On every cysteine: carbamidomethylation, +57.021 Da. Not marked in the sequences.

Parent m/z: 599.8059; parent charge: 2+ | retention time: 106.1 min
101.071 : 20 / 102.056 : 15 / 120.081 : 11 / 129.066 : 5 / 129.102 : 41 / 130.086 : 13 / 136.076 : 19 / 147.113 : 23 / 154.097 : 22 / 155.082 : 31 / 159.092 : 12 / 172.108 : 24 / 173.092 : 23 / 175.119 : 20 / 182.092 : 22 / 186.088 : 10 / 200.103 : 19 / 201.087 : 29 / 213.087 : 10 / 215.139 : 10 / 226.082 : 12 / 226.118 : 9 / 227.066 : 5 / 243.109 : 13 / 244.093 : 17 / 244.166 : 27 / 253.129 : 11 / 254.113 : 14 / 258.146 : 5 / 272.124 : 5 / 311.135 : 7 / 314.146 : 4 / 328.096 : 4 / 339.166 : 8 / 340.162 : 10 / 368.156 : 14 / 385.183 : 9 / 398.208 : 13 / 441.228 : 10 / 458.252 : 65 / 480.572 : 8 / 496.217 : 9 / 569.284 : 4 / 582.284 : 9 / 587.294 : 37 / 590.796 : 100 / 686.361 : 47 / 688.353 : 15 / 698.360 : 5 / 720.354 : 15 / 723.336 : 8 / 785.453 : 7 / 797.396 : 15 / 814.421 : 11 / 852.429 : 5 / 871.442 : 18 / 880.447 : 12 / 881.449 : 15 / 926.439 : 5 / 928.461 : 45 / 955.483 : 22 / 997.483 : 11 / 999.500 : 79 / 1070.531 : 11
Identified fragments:
- 590.796: parent-H2O^2
- 999.500: y9
- 458.252: y3
- 686.361: y5
- 928.461: y8
- 587.294: y4
- 172.108: a2
- 182.092: b2-H2O
- 175.119: y1
- 101.071: a1
- 200.103: b2
- 871.442: y7
- 102.056: imm E
- 797.396: y6-NH3
- 368.156: b5-NH3
- 254.113: b3-NH3
- 243.109: internal GGQ
- 159.092: imm W
- 1070.531: y10
- 814.421: y6
- 253.129: b3-H2O
- 186.088: internal GQ
- 441.228: y3-NH3
- 385.183: b5
- 496.217: b6-NH3
- 723.336: b8-H2O
- 311.135: b4-NH3
- 129.066: internal AG
- 569.284: y4-H2O
- 314.146: internal AGGQ
Best match: QAAGGQVEPWR
How sure: 99%
Runners-up: none close
Calculated mass: 1197.5891 Da
Mass error: +6.8 ppm
Explained intensity: 59%
Protein's organism: Homo sapiens
Measured neutral mass: 1197.597 Da
Stretches of unproven order: P9-W10

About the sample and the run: The specimen is from Homo sapiens. Experimental condition: fraction: 08. The data were collected using HCD fragmentation.